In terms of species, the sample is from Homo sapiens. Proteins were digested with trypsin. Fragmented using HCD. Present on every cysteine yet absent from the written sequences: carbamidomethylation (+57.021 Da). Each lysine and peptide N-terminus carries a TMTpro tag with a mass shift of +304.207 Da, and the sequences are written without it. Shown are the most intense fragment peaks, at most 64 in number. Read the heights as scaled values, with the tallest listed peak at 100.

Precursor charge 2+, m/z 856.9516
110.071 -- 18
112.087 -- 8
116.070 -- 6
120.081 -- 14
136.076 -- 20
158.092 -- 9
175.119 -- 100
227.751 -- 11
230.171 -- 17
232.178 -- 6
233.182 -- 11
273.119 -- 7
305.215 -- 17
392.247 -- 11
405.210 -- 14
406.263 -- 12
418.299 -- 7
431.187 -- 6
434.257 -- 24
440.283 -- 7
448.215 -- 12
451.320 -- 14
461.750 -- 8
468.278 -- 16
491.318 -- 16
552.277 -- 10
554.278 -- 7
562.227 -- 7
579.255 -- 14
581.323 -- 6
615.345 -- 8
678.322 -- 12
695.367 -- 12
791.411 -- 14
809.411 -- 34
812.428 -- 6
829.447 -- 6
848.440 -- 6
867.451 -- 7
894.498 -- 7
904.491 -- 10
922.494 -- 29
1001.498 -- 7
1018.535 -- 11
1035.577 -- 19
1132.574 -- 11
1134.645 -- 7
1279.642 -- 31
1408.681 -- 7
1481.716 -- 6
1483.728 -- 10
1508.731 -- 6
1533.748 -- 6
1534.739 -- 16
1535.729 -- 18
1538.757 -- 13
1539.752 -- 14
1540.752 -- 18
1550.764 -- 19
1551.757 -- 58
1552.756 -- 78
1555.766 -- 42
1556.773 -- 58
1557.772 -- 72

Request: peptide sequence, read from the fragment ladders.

Precursor (2+) at m/z 856.9516: neutral mass 1711.889 Da.

Reading from the C-terminal end, the y series starts at water plus a proton (19.018):
y1 175.119: +156.101 = R
y ion 448.215: +273.096 = tentatively C(+57.02) + L/I, or S + W, order unknown
y ion 579.255: +131.040 = M
y ion 678.322: +99.067 = V
y ion 791.411: +113.089 = L/I
y ion 904.491: +113.080 = L/I
y ion 1018.535: +114.044 = N
y ion 1132.574: +114.039 = N
y ion 1279.642: +147.068 = F
The gap from the last y ion to the whole peptide (MH+) is 433.25, which corresponds to E with the terminal +304.21

b series (read from the N-terminus; start 1.007, a proton):
b1 434.257: +433.250 = E with the terminal +304.21
b2 581.323: +147.066 = F
b3 695.367: +114.044 = N
b4 809.411: +114.044 = N
b5 922.494: +113.083 = L/I
b6 1035.577: +113.083 = L/I
b7 1134.645: +99.068 = V

From these steps alone: EFNNLLVM<gap 273.096>R. Read L as L or I.

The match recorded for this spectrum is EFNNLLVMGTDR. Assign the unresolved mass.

GTD accounts for the 273.096 gap (calc. 273.096).
Whole peptide: calculated 1711.889 Da, measured 1711.889.

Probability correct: 99%
Annotation:
- 112.087: immonium R-NH3
- 120.081: immonium F
- 158.092: y_1-NH3
- 175.119: y_1
- 273.119: y_2-NH3
- 305.215: tag ion
- 406.263: a_1
- 431.187: y_4-NH3
- 434.257: b_1
- 440.283: internal NLLV
- 448.215: y_4
- 562.227: y_5-NH3
- 579.255: y_5
- 581.323: b_2
- 678.322: y_6
- 695.367: b_3
- 791.411: y_7
- 809.411: b_4
- 848.440: prec-NH3++
- 894.498: a_5
- 904.491: y_8
- 922.494: b_5
- 1001.498: y_9-NH3
- 1018.535: y_9
- 1035.577: b_6
- 1132.574: y_10
- 1134.645: b_7
- 1279.642: y_11